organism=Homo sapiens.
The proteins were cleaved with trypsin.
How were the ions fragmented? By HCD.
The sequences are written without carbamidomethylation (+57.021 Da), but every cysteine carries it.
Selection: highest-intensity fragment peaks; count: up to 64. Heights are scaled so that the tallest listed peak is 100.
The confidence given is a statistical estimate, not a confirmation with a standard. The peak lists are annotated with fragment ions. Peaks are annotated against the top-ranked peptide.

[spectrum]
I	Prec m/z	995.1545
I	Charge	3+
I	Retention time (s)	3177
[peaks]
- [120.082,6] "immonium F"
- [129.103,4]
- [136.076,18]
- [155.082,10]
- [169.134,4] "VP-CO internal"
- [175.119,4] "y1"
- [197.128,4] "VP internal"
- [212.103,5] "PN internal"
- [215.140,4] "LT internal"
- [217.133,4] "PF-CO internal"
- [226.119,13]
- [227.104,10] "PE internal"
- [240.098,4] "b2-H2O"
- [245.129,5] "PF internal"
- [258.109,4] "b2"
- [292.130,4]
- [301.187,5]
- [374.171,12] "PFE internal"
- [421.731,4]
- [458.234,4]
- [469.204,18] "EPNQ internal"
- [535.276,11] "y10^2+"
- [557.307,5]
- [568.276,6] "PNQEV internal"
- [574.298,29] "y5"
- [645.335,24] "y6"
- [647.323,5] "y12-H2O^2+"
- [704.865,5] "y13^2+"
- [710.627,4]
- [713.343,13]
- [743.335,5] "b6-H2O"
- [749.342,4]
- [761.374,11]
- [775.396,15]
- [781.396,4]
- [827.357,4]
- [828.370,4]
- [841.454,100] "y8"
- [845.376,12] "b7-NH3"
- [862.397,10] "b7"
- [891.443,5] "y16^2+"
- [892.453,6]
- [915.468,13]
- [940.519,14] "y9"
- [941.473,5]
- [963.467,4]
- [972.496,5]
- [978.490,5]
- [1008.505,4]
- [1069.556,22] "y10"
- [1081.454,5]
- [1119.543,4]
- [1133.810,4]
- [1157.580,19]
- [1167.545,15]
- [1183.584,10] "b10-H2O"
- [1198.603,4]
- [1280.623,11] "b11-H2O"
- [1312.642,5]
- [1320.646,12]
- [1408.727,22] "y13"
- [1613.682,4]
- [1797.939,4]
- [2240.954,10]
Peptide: EQFENLTPELPFEPNQEVPVAPSQSR picked at isotope +1
Confidence in the match: 0.90
Mods: none | Elemental formula: C132H200N34O45 | Calculated monoisotopic mass: 2981.4407 Da | Share of listed intensity explained: 60% | Protein's organism: Homo sapiens | Neutral mass: 2982.442 Da (M+1 peak)